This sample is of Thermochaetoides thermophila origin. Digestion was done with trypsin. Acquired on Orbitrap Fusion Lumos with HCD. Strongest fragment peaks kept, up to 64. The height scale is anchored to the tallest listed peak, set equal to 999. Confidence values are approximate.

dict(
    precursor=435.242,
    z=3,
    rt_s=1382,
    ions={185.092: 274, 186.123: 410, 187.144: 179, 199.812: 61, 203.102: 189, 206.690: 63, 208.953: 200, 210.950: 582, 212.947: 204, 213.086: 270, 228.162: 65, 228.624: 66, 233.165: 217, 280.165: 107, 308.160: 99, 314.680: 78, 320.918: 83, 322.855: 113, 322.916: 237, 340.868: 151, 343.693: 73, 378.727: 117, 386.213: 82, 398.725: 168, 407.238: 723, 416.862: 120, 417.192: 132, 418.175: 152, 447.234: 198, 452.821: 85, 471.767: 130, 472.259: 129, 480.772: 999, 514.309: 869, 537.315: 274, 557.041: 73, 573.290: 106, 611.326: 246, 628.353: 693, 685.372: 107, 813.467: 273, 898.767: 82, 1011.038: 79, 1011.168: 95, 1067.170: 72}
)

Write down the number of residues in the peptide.
Its length is 11 residues.

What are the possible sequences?
ETLFGKNPNRK [almost certain]

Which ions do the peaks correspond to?
GK internal (186.123); a2 (203.102); b2-H2O (213.086); y5++ (314.680); y6++ (378.727); y7-NH3++ (398.725); y7++ (407.238); FGKN internal (447.234); y8-NH3++ (472.259); y8++ (480.772); y4 (514.309); y9++ (537.315); y5-NH3 (611.326); y5 (628.353); y7 (813.467)

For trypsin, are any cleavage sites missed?
The count is 2, after K6 and R10.